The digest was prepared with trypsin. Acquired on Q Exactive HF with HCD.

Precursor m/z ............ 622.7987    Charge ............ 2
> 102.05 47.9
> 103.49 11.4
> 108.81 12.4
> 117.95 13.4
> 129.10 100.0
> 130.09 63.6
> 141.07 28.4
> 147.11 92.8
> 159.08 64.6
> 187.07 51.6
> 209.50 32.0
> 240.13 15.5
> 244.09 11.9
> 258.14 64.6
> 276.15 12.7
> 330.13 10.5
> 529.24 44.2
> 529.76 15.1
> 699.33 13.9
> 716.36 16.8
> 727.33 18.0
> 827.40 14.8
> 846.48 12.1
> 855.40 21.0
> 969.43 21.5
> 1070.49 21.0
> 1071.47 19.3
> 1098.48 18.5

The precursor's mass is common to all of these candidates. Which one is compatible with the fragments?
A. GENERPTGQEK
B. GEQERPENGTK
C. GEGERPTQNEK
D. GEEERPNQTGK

C; GEGERPTQNEK.

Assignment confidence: confident
Fragment annotation: 102.05 [imm(E)], 129.10 [y1-18], 130.09 [y1-17], 147.11 [y1], 159.08 [a2], 187.07 [b2], 244.09 [b3], 258.14 [y2-18], 276.15 [y2], 529.24 [b5], 529.76 [y9(2+)], 699.33 [y6-17], 716.36 [y6], 727.33 [b7], 827.40 [a8], 855.40 [b8], 969.43 [b9], 1070.49 [a10], 1098.48 [b10]